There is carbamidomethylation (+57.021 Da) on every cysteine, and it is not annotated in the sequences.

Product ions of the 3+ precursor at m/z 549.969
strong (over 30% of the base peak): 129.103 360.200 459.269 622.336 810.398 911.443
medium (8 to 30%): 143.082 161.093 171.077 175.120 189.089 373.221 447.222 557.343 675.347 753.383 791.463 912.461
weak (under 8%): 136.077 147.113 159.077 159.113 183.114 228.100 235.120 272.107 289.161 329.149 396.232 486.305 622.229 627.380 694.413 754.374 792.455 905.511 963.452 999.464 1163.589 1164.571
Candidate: KAVSVEENPHAIPTR (confidence 99%)
Modifications: none | Residues the ladder does not order: K1-V3, S4-V5, E6-N8, P9-H10, P13-T14
Ions assigned:
- 175.120: y1
- 373.221: y3
- 486.305: y4
- 557.343: y5
- 791.463: y7
- 396.232: y7^2+
- 1163.589: y10
- 675.347: y12^2+
- 183.114: b2-NH3

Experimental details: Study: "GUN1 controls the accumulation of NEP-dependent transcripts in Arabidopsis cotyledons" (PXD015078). Species of origin: Arabidopsis thaliana. The sample: strain: Col-0; genotype: wild type; material: seedlings (cotyledons); treatment: lincomycin; time: 6 days after sowing; extract: soluble protein fraction. The enzyme used for digestion was trypsin. Spectra were acquired on Q Exactive.